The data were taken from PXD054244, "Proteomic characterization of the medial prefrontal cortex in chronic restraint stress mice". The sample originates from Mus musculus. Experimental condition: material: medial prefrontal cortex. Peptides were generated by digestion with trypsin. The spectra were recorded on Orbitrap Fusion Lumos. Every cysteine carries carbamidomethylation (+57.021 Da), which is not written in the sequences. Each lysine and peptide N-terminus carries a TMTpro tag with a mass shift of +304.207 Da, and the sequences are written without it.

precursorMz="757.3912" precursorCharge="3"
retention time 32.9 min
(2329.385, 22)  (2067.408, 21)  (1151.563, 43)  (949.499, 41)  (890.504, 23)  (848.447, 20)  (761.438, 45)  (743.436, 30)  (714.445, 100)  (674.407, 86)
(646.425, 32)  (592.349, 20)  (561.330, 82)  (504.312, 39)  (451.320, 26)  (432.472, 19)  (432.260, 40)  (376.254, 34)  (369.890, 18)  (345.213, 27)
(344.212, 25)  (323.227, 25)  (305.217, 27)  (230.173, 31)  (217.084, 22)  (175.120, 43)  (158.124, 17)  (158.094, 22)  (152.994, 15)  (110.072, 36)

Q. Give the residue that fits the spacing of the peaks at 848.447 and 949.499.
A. The two peaks differ by 101.052; this matches threonine (T), residue mass 101.048.

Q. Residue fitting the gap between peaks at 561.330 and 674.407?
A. The distance between the peaks is 113.077, which fits the residue mass of leucine or isoleucine (L/I), 113.084.

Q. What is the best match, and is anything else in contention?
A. AQGLSEQTSDTSSLESVAR (0.99)

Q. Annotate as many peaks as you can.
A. 158.094 (y1-NH3), 175.120 (y1), 217.084 (int. SE), 305.217 (cleaved tag), 376.254 (b1), 432.260 (y4), 504.312 (b2), 561.330 (b3), 646.425 (a4), 674.407 (b4), 743.436 (b5-H2O), 761.438 (b5), 848.447 (y8), 890.504 (b6), 949.499 (y9), 1151.563 (y11)

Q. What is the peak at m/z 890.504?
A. The peak at m/z 890.504 belongs to b6, i.e. the first 6 residues (AQGLSE), charge 1+.

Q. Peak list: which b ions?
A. b1, b2, b3, b4, b5 and b6.

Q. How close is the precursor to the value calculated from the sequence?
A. The calculated value is m/z 757.3859, and the resulting error is +7.0 ppm.

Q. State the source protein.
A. Transcriptional repressor NF-X1 (Nfx1, B1AY10), residues 118 to 136.